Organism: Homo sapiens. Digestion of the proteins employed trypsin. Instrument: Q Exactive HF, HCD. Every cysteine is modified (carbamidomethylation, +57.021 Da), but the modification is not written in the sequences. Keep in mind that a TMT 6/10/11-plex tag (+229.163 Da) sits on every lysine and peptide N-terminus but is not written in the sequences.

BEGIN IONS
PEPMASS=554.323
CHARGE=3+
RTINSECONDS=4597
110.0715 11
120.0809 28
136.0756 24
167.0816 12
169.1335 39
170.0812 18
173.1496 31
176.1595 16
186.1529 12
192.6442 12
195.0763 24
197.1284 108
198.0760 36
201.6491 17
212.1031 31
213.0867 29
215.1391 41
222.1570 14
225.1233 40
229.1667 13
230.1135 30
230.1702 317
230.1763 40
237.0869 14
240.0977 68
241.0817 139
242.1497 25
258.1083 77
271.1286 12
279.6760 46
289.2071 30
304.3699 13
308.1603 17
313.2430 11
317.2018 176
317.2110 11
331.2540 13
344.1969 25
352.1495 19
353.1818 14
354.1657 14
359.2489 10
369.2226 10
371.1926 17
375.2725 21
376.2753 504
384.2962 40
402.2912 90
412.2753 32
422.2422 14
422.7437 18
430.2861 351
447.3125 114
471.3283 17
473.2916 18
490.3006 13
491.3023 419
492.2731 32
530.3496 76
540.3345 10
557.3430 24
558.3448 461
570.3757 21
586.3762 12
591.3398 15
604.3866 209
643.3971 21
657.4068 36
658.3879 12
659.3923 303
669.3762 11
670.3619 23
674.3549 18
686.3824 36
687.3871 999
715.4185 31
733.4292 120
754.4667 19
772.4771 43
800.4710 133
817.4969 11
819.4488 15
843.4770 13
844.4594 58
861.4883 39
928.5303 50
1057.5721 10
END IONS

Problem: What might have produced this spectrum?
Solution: SIQEIQELDK
Est. probability: 0.99
Competing matches: n/a

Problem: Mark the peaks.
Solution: 230.1135: internal-QE-CO; 230.1702: whole tag; 240.0977: internal-QE-H2O; 242.1497: internal-IQ; 258.1083: internal-QE; 289.2071: a1; 317.2018: b1; 353.1818: internal-IQE-H2O; 359.2489: y1-NH3; 371.1926: internal-IQE; 376.2753: y1; 402.2912: a2; 412.2753: b2-H2O; 422.2422: y5-H2O(2+); 430.2861: b2; 473.2916: y2-H2O; 491.3023: y2; 530.3496: a3; 540.3345: b3-H2O; 558.3448: b3; 586.3762: y3-H2O; 604.3866: y3; 659.3923: a4; 669.3762: b4-H2O; 670.3619: b4-NH3; 687.3871: b4; 715.4185: y4-H2O; 733.4292: y4; 772.4771: a5; 800.4710: b5; 843.4770: y5-H2O; 844.4594: y5-NH3; 861.4883: y5; 928.5303: b6; 1057.5721: b7

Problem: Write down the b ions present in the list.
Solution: b1, b2, b3, b4, b5, b6 and b7.